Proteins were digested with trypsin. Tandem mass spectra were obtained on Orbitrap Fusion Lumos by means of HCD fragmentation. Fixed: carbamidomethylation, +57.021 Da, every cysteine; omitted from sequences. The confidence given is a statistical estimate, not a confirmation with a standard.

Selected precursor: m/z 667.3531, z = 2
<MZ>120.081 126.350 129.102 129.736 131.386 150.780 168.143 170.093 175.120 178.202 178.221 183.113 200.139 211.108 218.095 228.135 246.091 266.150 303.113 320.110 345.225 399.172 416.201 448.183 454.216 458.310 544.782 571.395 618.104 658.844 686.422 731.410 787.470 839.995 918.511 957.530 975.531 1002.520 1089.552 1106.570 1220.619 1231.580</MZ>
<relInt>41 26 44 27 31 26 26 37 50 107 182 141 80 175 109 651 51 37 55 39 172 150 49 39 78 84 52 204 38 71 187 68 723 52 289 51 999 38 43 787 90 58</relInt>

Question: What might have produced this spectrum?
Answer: LNMGMTDLLGLR (99%)

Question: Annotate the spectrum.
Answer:
m/z 175.120: y1
m/z 200.139: a2
m/z 211.108: b2-NH3
m/z 218.095: internal NM-CO
m/z 228.135: b2
m/z 246.091: internal NM
m/z 303.113: internal NMG
m/z 320.110: internal MGM
m/z 345.225: y3
m/z 399.172: b4-NH3
m/z 416.201: b4
m/z 458.310: y4
m/z 544.782: y10-H2O(2+)
m/z 571.395: y5
m/z 658.844: precursor-NH3(2+)
m/z 686.422: y6
m/z 787.470: y7
m/z 918.511: y8
m/z 957.530: y9-H2O
m/z 975.531: y9
m/z 1089.552: y10-NH3
m/z 1106.570: y10
m/z 1220.619: y11

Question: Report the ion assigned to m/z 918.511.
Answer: m/z 918.511, ion y8, the last 8 residues (MTDLLGLR), charge 1+.